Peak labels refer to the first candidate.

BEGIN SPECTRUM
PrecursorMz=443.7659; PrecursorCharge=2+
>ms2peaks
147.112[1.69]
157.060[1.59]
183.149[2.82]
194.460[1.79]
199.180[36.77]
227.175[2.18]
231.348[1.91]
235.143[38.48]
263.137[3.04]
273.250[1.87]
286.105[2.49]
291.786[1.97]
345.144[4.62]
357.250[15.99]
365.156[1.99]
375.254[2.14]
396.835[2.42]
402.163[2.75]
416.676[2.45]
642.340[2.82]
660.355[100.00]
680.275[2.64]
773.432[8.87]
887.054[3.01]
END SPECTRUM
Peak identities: 660.36 [y6], 199.18 [a2], 357.25 [y3], 773.43 [y7], 642.34 [y6-H2O], 227.18 [b2], 147.11 [y1]
Candidate sequences:
  LISESPIK 95%
Modified residues: none | Chemical formula: C40H71N9O13 | Theoretical neutral mass: 885.5171 Da | Mass error: +0.1 ppm | Backbone bonds with an ion: 4 of 7 | Species: Homo sapiens | Peptide ends: one end was not made by the enzyme | Residues whose order the peaks leave open: S3-S5, P6-I7

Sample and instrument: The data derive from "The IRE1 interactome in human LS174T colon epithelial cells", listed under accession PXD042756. Organism of origin: Homo sapiens. Sample conditions: strain: LS174T; material: colon epithelial cell line. The digestion used trypsin. MS used: Q Exactive. Charge deconvolution was applied to those fragments whose charge was readable.